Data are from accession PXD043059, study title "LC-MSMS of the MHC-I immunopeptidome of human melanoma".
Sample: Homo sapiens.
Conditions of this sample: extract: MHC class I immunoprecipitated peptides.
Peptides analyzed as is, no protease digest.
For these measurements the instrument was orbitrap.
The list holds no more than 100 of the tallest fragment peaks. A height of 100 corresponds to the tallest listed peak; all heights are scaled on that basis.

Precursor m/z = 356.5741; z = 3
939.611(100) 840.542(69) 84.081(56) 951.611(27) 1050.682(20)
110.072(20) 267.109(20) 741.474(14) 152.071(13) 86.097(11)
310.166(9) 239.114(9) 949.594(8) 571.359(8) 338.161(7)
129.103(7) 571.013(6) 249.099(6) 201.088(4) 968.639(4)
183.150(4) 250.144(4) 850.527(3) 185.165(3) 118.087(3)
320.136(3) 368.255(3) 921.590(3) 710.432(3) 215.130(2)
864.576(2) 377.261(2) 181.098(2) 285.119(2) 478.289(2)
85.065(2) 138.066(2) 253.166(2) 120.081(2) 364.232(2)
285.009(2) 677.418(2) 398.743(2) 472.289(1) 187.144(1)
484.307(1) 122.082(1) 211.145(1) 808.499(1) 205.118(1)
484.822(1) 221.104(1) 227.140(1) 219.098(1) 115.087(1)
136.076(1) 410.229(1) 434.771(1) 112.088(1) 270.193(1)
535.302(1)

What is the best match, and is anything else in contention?
KVIRPLRSV (confident)

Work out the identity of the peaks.
Imm-K-NH3 (84.081) | Imm-L/I (86.097) | Imm-R-NH3 (112.088) | y1 (118.087) | y2 (205.118) | b2-NH3 (211.145) | int IR (270.193) | y6++ (364.232) | y5 (571.359) | y6-NH3 (710.432) | y7 (840.542) | y8-H2O (921.590) | y8 (939.611)

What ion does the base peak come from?
That peak, m/z 939.611, is y8: the last 8 residues (VIRPLRSV), charge 1+.

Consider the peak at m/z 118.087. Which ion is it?
At m/z 118.087 the ion is y1, which denotes the last residue (V), charge 1+.

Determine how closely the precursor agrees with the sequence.
Referenced to the computed m/z of 356.5731, the error is +2.8 ppm.